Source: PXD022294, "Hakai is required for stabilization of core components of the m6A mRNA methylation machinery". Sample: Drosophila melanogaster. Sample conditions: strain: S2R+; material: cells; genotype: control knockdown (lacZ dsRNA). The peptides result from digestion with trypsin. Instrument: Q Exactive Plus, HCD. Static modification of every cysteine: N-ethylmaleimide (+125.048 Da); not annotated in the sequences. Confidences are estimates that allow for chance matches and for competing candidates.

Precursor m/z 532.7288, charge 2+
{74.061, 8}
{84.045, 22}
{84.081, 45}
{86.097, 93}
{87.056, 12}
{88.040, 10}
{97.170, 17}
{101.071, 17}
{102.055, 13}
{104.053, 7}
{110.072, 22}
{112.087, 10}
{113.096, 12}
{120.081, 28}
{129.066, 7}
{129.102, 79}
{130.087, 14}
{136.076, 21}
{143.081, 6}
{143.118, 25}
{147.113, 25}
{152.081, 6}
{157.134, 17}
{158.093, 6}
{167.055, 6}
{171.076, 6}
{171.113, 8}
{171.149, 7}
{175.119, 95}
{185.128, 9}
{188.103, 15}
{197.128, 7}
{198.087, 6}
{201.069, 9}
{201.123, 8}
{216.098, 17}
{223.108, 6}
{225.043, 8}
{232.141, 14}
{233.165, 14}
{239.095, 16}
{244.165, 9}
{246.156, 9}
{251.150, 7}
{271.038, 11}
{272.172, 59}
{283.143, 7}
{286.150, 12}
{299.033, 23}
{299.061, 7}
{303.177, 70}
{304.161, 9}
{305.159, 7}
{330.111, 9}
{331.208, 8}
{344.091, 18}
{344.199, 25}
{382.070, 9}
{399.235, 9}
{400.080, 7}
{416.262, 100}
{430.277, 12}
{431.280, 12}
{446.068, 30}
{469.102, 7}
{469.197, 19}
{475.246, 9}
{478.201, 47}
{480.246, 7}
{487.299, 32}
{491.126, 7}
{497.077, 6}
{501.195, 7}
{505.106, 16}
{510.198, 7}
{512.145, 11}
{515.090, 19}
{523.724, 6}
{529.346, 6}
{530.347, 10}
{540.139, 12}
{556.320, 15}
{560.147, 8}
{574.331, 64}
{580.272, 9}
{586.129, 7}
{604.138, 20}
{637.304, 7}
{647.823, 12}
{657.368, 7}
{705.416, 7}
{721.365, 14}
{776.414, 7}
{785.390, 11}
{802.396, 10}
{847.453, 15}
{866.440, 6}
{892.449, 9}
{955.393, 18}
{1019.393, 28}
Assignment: CDM(+15.99)SALQR
Certainty: confident, 99%
Mods: oxidation on M3
Molecular formula: C41H69N13O16S2
Monoisotopic mass: 1063.4427 Da
Cleavages seen: 6 of 7
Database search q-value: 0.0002
Source protein: ATP-dependent helicase brm (brm, P25439)
Protein positions: 1017-1024
Species: Drosophila melanogaster
Residues whose order the peaks leave open: C1-D2
Annotated peaks: 84.05 -> immonium Q-NH3 | 86.10 -> immonium L/I | 88.04 -> immonium D | 101.07 -> immonium Q | 104.05 -> immonium M | 112.09 -> immonium R-NH3 | 158.09 -> y1-NH3+ | 175.12 -> y1+ | 201.07 -> a1+ | 286.15 -> y2-NH3+ | 303.18 -> y2+ | 344.09 -> b2+ | 399.24 -> y3-NH3+ | 416.26 -> y3+ | 487.30 -> y4+ | 491.13 -> b3+ | 523.72 -> p-H2O++ | 556.32 -> y5-H2O+ | 560.15 -> b4-H2O+ | 574.33 -> y5+ | 657.37 -> y6-CH4SO+ | 721.37 -> y6+